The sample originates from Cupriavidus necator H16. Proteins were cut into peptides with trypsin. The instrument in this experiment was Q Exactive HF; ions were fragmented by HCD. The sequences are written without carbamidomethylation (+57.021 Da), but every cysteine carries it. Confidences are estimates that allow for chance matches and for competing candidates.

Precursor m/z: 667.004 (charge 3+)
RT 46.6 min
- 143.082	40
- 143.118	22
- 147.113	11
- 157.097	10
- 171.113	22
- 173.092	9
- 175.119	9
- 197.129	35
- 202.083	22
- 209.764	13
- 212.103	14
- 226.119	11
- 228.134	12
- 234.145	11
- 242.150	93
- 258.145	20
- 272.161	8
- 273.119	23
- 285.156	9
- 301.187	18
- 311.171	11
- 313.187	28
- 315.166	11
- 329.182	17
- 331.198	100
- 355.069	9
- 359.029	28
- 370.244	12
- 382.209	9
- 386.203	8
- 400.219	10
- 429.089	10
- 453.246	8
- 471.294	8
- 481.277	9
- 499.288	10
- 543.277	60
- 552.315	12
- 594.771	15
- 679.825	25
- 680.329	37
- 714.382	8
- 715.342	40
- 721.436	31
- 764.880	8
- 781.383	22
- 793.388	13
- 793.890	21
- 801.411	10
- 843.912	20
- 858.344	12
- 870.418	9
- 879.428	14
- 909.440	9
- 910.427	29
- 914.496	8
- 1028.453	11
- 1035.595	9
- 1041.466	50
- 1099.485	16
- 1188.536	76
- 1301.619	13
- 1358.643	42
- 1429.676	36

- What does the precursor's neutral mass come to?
  With 1.00728 as the proton mass, (m/z − 1.00728) × 3 = 1997.990 Da.

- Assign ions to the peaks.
  y1 +K = 147.113, y2 +S = 234.145, y3 +P = 331.198, y5 +PD = 543.277, y7 +TH = 781.383, y8 +E = 910.427, y9 +M = 1041.466, y10 +F = 1188.536, y10++ = 594.771, y11 +L = 1301.619, y12 +G = 1358.643, y12++ = 679.825, y13 +A = 1429.676, y13++ = 715.342, y14++ +V = 764.880, y15++ +G = 793.388, y16++ +T = 843.912, y17++ +A = 879.428, b2 +AA = 143.082, b3 +V = 242.150, b4 +A = 313.187, y3-H2O++ = 157.097, y17-H2O++ = 870.418, b6-H2O = 453.246, b7-H2O = 552.315, internal-AV-CO = 143.118, internal-AV = 171.113, internal-AT = 173.092, internal-GVA = 228.134, internal-TGV = 258.145, internal-VAT = 272.161, internal-GVAG = 285.156, internal-VATG = 329.182, y12++ 13C = 680.329, y15++ 13C = 793.890

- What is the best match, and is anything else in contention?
  1. AAVATGVAGLFMETHPDPSK | secure